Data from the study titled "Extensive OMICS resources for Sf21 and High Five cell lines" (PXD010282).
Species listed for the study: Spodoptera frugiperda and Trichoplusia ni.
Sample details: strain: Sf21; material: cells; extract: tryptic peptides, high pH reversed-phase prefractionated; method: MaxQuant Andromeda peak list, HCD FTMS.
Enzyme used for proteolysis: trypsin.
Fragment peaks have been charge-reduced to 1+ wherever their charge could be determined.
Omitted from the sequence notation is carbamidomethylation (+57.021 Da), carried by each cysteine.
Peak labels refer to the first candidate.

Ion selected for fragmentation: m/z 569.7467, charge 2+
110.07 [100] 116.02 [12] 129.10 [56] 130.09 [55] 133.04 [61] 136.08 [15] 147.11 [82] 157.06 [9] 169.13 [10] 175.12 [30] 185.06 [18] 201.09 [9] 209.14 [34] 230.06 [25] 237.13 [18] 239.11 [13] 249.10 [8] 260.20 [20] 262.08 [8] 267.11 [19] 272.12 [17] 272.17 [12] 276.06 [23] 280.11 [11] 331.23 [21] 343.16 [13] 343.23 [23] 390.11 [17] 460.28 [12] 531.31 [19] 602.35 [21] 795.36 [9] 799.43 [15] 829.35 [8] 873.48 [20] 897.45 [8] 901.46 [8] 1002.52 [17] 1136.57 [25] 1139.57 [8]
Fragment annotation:
m/z 147.11: y1 +K
m/z 260.20: y2 +I
m/z 331.23: y3 +A
m/z 460.28: y4 +E
m/z 531.31: y5 +A
m/z 602.35: y6 +A
m/z 276.06: b2 +CD
m/z 390.11: b3 +N
m/z 129.10: y1-H2O
m/z 130.09: y1-NH3
m/z 799.43: y8-CH4SO
m/z 133.04: a1
m/z 272.12: int. AAE
m/z 343.16: int. AAEA
Suggested sequence: CDNM(ox)AAEAIK 99%
Modifications: oxidation on M4 | Theoretical neutral mass: 1137.4794 Da | Precursor mass error: -0.5 ppm | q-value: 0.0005 | Observed mass: 1137.479 Da | Residues the ladder does not order: C1-D2